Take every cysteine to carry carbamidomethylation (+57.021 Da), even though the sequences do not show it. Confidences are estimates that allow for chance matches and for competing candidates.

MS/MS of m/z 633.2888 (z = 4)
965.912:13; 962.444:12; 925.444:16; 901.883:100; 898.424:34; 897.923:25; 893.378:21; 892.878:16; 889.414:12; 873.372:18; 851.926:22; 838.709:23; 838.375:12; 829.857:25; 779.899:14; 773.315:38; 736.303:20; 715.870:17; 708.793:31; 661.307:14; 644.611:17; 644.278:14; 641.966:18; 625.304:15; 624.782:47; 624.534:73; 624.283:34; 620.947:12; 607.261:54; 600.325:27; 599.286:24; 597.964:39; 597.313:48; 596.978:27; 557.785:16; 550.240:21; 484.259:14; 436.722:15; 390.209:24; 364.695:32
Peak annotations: y3 = 390.209 | y4 = 550.240 | y5 = 607.261 | y6 = 736.303 | y12 2+ = 708.793 | y13 2+ = 773.315 | y14 2+ = 829.857 | y15 2+ = 873.372 | y16 2+ = 901.883 | y17 2+ = 965.912 | y17 3+ = 644.278 | b5 = 600.325 | b6 2+ = 364.695 | b8 2+ = 436.722 | b10 2+ = 557.785 | b16 2+ = 897.923 | b17 2+ = 962.444 | b17 3+ = 641.966 | y16-H2O 2+ = 892.878 | y16-NH3 2+ = 893.378 | b9-H2O 2+ = 484.259 | b16-NH3 2+ = 889.414 | y17 3+ iso1 = 644.611 | b16 2+ iso1 = 898.424
Shortlist:
- QRFPAQGSIEIHEDGEEGCSQR - probable, 90%
Formula: C103H160N34O39S; Calculated monoisotopic mass: 2529.1303 Da; Precursor error: -1.6 ppm; Explained intensity: 59%; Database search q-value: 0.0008; Protein match: Membrane-associated phosphatidylinositol transfer protein 3 (Pitpnm3, Q3UHE1); Protein positions: 102-123; Precursor neutral mass: 2529.126 Da; Order not fixed by the main ion series: Q1-A5, I11-E16, S20-R22

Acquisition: The material is from Mus musculus. Experimental condition: material: hippocampal synaptosomes; treatment: DSSO cross-linking. The peptides come from proteins digested with trypsin. Fragment spectra were generated by CID and measured on LTQ Orbitrap.